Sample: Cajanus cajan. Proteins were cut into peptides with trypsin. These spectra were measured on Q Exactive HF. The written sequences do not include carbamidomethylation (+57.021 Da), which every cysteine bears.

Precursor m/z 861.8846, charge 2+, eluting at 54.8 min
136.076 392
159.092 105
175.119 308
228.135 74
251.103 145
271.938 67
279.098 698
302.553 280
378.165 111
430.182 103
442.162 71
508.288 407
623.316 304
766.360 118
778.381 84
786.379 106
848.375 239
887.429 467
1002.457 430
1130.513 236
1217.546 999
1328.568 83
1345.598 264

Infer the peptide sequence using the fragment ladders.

The precursor appears at m/z 861.8846 with charge 2+; its neutral mass is 1721.755 Da.

y-ion ladder, read starting at the C-terminus, from H2O plus a proton (19.018):
y1 175.119: +156.101 = R
y ion 508.288: +333.169 = a gap, not read here
y ion 623.316: +115.028 = D
y ion 786.379: +163.063 = Y
y ion 887.429: +101.050 = T
y ion 1002.457: +115.028 = D
y ion 1130.513: +128.056 = Q
y ion 1217.546: +87.033 = S
y ion 1345.598: +128.052 = Q
Mass difference, last y ion to MH+: 377.16 = a gap, not read here

Series: b; read from: N-terminus; start: a proton (1.007):
b2 279.098: +278.091 = possibly D + Y, or F + M, or M + M(+15.99)
b3 378.165: +99.067 = V

Putting the steps together: [278.091 Da]VQSQDTYD[333.169 Da]R. This is not a full sequence.

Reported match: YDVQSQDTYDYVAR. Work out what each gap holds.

- YD: calculated 278.090, observed 278.091
- YVA: calculated 333.169, observed 333.169
Its calculated mass is 1721.753 Da, and the precursor gives 1721.755.

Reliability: firm
Assignments: 136.076 -> imm. Y; 175.119 -> y1; 228.135 -> internal VQ; 251.103 -> a2; 279.098 -> b2; 378.165 -> b3; 442.162 -> internal YDY; 508.288 -> y4; 623.316 -> y5; 786.379 -> y6; 887.429 -> y7; 1002.457 -> y8; 1130.513 -> y9; 1217.546 -> y10; 1328.568 -> y11-NH3; 1345.598 -> y11